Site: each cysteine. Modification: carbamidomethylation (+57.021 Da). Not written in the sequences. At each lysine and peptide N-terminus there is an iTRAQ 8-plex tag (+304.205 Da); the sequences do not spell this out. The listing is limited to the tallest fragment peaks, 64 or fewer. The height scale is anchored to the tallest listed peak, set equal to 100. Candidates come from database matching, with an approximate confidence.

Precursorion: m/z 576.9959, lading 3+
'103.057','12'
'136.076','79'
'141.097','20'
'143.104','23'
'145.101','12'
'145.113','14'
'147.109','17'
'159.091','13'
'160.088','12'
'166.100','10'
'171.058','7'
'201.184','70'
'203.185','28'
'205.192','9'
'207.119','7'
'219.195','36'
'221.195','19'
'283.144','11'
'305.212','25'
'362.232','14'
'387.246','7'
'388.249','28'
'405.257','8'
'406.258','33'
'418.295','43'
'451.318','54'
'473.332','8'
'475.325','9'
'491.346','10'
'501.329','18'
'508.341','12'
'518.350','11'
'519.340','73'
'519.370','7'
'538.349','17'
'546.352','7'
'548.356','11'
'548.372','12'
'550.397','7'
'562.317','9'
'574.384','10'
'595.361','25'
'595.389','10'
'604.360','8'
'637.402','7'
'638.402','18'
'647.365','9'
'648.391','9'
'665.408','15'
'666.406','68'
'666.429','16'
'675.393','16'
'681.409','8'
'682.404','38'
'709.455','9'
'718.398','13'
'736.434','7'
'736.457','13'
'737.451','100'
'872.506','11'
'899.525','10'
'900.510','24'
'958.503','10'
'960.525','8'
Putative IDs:
1) TIFAYFSGSK (almost certain)
PTMs: only the fixed ones | Formula: C68[13C]14H125N17[15N]2O21 | Explained intensity: 46% | Bonds covered: 9 of 9 | From protein: Thioredoxin domain-containing protein 17 (Txndc17, Q9CQM5) | Protein's organism: Mus musculus | Observed mass: 1727.966 Da
Ion assignments: 737.451 [b4] | 136.076 [imm(Y)] | 519.340 [b2] | 666.406 [b3] | 451.318 [y1] | 682.404 [y4] | 406.258 [b1] | 305.212 [tag ion] | 595.361 [y3] | 900.510 [b5] | 501.329 [b2-H2O] | 538.349 [y2] | 491.346 [a2] | 709.455 [a4] | 648.391 [b3-H2O]

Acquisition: Sample origin: Mus musculus. Proteins were subjected to digestion with trypsin. The instrument was TripleTOF 5600.